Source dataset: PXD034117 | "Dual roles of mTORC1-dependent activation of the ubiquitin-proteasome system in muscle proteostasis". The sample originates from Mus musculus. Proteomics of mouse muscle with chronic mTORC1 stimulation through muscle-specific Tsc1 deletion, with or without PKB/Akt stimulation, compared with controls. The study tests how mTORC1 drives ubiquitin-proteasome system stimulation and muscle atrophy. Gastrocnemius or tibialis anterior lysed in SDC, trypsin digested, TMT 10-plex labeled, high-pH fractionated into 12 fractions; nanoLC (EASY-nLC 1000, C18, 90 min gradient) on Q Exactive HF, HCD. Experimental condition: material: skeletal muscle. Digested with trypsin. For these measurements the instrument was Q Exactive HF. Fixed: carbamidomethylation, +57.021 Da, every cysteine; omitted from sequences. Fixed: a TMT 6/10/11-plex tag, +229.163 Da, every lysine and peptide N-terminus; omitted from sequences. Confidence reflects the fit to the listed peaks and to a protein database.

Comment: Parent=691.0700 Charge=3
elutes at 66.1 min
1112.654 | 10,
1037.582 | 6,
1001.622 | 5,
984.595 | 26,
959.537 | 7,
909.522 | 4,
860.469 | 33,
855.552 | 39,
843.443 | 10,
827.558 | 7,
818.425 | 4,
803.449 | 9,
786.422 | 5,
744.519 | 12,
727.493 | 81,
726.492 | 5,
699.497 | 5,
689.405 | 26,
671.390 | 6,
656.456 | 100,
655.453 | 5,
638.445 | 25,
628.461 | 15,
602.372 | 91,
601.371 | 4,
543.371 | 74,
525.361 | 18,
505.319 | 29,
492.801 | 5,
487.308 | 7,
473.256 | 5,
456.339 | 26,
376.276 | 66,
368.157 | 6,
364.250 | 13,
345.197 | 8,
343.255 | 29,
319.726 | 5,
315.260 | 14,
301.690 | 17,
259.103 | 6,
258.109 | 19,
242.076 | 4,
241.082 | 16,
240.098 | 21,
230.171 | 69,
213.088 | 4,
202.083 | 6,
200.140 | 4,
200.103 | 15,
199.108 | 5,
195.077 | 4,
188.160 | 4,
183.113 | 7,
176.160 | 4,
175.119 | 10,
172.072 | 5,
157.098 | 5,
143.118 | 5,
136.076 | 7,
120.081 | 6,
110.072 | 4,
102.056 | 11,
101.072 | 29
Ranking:
  ILSLAQEQVGNSPEK (0.99)
Formula: C85[13C]8H157N21[15N]2O29; Theoretical neutral mass: 2070.1727 Da; Precursor error: +7.5 ppm; Explained intensity: 85%; Bonds covered: 14 of 14; Order not fixed by the main ion series: none
Annotation: 656.456: b4 | 602.372: y3 | 727.493: b5 | 543.371: b3 | 230.171: cleaved tag | 376.276: y1 | 855.552: b6 | 860.469: y6 | 101.072: Q immonium | 505.319: y2 | 343.255: b1 | 456.339: b2 | 984.595: b7 | 689.405: y4 | 638.445: b4-H2O | 240.098: int QE-H2O | 258.109: int QE | 525.361: b3-H2O | 301.690: y3²⁺ | 628.461: a4 | 200.103: int AQ | 315.260: a1 | 102.056: E immonium | 1112.654: b8 | 843.443: y6-NH3 | 803.449: y5 | 959.537: y7 | 827.558: a6 | 487.308: y2-H2O | 202.083: int NS | 259.103: int GNS | 671.390: y4-H2O | 172.072: int GN | 699.497: a5 | 786.422: y5-NH3 | 157.098: int VG